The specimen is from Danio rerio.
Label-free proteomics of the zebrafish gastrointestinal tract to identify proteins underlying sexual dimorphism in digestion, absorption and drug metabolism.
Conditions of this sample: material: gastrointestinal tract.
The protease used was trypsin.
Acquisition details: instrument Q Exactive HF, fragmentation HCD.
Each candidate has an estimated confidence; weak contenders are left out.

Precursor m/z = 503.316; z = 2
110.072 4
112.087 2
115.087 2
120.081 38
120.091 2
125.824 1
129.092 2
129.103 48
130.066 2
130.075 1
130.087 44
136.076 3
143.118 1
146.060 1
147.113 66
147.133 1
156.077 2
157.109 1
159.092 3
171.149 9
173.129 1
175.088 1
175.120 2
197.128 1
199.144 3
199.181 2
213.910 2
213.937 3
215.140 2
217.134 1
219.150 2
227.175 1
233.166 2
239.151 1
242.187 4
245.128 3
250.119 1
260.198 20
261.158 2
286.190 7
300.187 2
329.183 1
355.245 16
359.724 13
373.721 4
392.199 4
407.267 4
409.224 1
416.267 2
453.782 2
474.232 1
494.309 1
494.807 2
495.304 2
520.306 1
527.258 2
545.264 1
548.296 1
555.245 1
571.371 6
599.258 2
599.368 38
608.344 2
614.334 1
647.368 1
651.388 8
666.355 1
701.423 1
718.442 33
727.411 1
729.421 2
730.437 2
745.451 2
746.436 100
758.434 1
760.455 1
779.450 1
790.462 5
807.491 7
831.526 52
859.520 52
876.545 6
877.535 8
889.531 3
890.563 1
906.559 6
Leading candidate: VVRPFFLK (confident)
PTMs: none
Theoretical neutral mass: 1004.6171 Da
Backbone bonds with an ion: 6 of 7
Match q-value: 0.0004
Observed mass: 1004.617 Da
Labelled peaks: 147.113 is y1 | 260.198 is y2 | 407.267 is y3 | 651.388 is y5 | 807.491 is y6 | 906.559 is y7 | 453.782 is y7^2 | 199.144 is b2 | 355.245 is b3 | 599.368 is b5 | 300.187 is b5^2 | 746.436 is b6 | 373.721 is b6^2 | 859.520 is b7 | 129.103 is y1-H2O | 130.087 is y1-NH3 | 242.187 is y2-H2O | 790.462 is y6-NH3 | 889.531 is y7-NH3 | 171.149 is a2 | 571.371 is a5 | 718.442 is a6 | 831.526 is a7 | 494.309 is parent-H2O^2 | 494.807 is parent-NH3^2 | 217.134 is PF-CO internal | 233.166 is FL-CO internal | 245.128 is PF internal | 261.158 is FL internal | 392.199 is PFF internal | 548.296 is RPFF internal | 112.087 is Imm-R-NH3 | 120.081 is Imm-F | 495.304 is parent-NH3^2 M+1